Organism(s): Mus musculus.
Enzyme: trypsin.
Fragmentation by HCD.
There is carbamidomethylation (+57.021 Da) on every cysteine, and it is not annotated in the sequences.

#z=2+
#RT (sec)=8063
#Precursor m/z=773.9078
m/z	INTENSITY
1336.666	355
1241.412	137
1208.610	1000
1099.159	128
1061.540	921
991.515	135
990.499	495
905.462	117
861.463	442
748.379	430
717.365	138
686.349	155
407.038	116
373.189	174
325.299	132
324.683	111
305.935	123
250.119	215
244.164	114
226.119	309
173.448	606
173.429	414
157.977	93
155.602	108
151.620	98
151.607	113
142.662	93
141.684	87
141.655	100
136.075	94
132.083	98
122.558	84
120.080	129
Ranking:
* LPQFAEIMNQISR: almost certain
Modified residues: none
Calculated mass: 1545.7973 Da
Error: +2.4 ppm
Share of listed intensity explained: 58%
From protein: Dynein axonemal heavy chain 8 (Dnah8, Q91XQ0)
Measured neutral mass: 1545.801 Da
Order not fixed by the main ion series: M8-R13
Marked peaks: imm. F = 120.080, internal PQ = 226.119, internal PQF = 373.189, b6 = 686.349, y12^2 = 717.365, y6 = 748.379, y7 = 861.463, y8 = 990.499, y9 = 1061.540, y10 = 1208.610, y11 = 1336.666